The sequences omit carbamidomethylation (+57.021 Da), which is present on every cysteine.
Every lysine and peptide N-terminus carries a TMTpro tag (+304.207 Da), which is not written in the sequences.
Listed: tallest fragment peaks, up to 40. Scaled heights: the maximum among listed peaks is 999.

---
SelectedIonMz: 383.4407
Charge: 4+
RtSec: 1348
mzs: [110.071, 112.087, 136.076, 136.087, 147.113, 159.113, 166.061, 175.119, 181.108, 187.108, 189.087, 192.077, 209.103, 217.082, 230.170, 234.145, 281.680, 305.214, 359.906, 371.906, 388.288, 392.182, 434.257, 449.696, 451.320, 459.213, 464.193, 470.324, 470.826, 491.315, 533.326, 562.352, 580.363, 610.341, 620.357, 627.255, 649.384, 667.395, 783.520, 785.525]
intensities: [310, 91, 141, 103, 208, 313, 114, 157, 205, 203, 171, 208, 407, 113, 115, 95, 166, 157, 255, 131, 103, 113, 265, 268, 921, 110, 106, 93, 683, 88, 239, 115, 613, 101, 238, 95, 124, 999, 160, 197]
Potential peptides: {"GRDDRYCER": "good"}
Mods: only the fixed ones; Chemical formula: C55[13C]7H100N20[15N]2O21S; Precursor mass error: +0.5 ppm; Explained intensity: 12%; Protein's organism: Mus musculus; Order taken from the database: G1-D3, C7-E8
Fragment ions:
m/z 175.119: y1+
m/z 464.193: y3+
m/z 627.255: y4+
m/z 392.182: y5++
m/z 449.696: y6++
m/z 112.087: imm. R-NH3
m/z 136.076: imm. Y
m/z 305.214: intact tag

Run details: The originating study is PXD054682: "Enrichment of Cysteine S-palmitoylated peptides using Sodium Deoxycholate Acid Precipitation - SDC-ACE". Species in the dataset: Acyrthosiphon pisum and Mus musculus. Digestion: trypsin. Method used for fragmentation: HCD.